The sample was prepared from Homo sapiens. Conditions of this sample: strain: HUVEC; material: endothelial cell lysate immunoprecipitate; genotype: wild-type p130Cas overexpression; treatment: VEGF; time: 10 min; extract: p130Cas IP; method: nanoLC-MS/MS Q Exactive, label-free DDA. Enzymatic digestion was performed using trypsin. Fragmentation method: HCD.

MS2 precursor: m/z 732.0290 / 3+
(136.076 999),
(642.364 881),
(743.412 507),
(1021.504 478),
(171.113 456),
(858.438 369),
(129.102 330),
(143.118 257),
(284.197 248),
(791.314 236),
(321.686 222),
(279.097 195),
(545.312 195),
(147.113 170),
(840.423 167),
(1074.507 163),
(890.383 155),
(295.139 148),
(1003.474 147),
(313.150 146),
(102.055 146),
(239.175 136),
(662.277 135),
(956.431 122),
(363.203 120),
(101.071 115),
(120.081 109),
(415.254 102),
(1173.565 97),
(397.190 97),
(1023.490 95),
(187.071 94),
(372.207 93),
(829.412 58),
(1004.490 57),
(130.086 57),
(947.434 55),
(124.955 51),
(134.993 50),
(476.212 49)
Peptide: GLLPSQ[+0.9840]YGQEVYDTPPMAVK
Posterior probability: 45%
Close rivals: GLLPSQYGQ[+0.9840]EVYDTPPMAVK (45%)
Annotation under the best match:
immonium Y 136.076
y6 642.364
y7 743.412
y9 1021.504
b2 171.113
y8 858.438
y1-H2O 129.102
a2 143.118
b3 284.197
y6^2+ 321.686
internal YD 279.097
y5 545.312
y1 147.113
y8-H2O 840.423
b10 1074.507
immonium E 102.055
internal PSQ[+0.9840]YGQ 662.277
y7-H2O^2+ 363.203
immonium Q 101.071
internal PPMA 397.190
y7^2+ 372.207
y1-NH3 130.086
y17-NH3^2+ 947.434